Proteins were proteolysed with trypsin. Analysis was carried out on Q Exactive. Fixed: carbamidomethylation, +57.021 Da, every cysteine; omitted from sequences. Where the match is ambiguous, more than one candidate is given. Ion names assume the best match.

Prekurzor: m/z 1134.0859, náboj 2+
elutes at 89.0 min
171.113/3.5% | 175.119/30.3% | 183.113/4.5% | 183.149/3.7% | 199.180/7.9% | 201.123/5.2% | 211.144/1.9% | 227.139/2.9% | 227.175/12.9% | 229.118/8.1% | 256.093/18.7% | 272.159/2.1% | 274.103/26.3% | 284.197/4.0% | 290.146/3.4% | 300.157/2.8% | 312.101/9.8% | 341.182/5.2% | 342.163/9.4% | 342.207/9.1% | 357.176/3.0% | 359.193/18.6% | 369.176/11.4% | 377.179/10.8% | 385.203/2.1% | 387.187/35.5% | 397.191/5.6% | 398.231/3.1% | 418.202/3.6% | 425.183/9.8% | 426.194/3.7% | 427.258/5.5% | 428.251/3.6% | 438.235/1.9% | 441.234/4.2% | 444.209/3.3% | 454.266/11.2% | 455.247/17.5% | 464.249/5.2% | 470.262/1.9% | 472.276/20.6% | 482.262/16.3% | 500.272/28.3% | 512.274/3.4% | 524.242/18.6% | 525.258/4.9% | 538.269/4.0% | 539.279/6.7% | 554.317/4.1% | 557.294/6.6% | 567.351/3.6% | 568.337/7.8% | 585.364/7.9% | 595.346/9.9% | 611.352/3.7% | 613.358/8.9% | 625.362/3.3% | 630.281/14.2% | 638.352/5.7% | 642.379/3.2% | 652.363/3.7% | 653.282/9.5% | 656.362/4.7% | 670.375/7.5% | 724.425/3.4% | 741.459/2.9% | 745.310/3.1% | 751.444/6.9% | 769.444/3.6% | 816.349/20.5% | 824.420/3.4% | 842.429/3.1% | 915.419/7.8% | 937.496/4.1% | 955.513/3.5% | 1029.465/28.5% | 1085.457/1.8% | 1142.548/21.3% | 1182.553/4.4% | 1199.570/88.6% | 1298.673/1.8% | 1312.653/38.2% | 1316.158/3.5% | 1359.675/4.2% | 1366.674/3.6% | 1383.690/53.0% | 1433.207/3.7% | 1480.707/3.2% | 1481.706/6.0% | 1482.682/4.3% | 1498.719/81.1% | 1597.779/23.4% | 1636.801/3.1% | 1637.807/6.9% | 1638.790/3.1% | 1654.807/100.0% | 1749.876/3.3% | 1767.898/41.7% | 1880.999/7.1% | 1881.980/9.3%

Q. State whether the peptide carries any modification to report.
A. The answer is no.

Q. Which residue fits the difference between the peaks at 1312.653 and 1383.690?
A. The gap amounts to 71.037; the matching residue is alanine (A) at residue mass 71.037.

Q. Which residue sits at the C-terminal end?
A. Arginine (R).

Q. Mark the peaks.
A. 175.119 -> y1 +R | 290.146 -> y2 +D | 377.179 -> y3 +S | 524.242 -> y4 +F | 653.282 -> y5 +E | 816.349 -> y6 +Y | 915.419 -> y7 +V | 1029.465 -> y8 +N | 1142.548 -> y9 +L | 1199.570 -> y10 +G | 1312.653 -> y11 +L | 1383.690 -> y12 +A | 1498.719 -> y13 +D | 1597.779 -> y14 +V | 1654.807 -> y15 +G | 1767.898 -> y16 +L | 274.103 -> b3 +GTD | 387.187 -> b4 +L | 500.272 -> b5 +L | 613.358 -> b6 +L | 670.375 -> b7 +G | 769.444 -> b8 +V | 955.513 -> b10 +DA | 1182.553 -> y10-NH3 | 1366.674 -> y12-NH3 | 1480.707 -> y13-H2O | 1481.706 -> y13-NH3 | 1636.801 -> y15-H2O | 1749.876 -> y16-H2O | 256.093 -> b3-H2O | 369.176 -> b4-H2O | 482.262 -> b5-H2O | 595.346 -> b6-H2O | 652.363 -> b7-H2O | 937.496 -> b10-H2O | 359.193 -> a4 | 472.276 -> a5 | 585.364 -> a6 | 642.379 -> a7 | 171.113 -> int(LG) | 199.180 -> int(LL-CO) | 201.123 -> int(DL-CO) | 227.175 -> int(LL) | 229.118 -> int(DL) | 284.197 -> int(LLG) | 300.157 -> int(DAL) | 357.176 -> int(DALG)

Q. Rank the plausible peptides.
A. GTDLLLGVDALGLNVYEFSDR - 99%

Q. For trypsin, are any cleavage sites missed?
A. Zero.

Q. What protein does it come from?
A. FERM domain-containing protein (DPMN_055454, A0A9D4CQT9), residues 213 to 233.

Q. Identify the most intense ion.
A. Peak at m/z 1654.807, assigned y15: the last 15 residues (GVDALGLNVYEFSDR), charge 1+.

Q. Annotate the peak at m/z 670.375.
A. Peak at m/z 670.375, assigned b7: the first 7 residues (GTDLLLG), charge 1+.